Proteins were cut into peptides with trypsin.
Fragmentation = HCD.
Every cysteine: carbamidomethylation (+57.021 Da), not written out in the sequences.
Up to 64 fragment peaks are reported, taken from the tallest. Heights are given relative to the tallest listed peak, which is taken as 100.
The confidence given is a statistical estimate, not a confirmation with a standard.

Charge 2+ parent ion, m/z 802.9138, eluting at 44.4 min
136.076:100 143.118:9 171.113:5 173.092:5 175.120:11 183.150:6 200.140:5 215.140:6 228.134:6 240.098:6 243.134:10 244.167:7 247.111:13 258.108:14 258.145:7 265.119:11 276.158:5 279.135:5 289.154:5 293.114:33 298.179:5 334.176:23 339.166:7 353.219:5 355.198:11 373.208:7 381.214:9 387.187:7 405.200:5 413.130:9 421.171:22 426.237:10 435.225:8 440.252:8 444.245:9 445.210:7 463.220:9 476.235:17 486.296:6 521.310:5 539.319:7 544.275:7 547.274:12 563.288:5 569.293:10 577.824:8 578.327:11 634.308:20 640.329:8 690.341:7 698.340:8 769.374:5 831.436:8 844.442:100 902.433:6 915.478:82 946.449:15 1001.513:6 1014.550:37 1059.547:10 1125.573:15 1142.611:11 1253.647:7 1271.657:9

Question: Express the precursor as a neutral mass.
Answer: Take the m/z, subtract 1.00728, multiply what remains by 2, and you get 1603.813 Da.

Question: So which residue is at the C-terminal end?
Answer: Lysine (K).

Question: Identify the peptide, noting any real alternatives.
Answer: GLYEQVAPLSAAEEK
Confidence: confident, 99%

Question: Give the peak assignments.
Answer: immonium Y 136.076, y8 844.442, y9 915.478, y10 1014.550, int. YE 293.114, b3 334.176, int. YEQ 421.171, y6 634.308, y4 476.235, y11-NH3 1125.573, int. EQ 258.108, y5 547.274, y11 1142.611, int. YE-CO 265.119, int. PLSAAE 569.293, y12 1271.657, b4 463.220, a2 143.118, a4 435.225, int. PLSAA 440.252, b4-H2O 445.210, y3-H2O 387.187, y2-H2O 258.145, y12-H2O 1253.647, b6 690.341, int. QV 228.134, int. EQ-H2O 240.098, b2 171.113, int. QV-CO 200.140, y3 405.200, y2 276.158, int. PLS 298.179, y11-NH3^2 563.288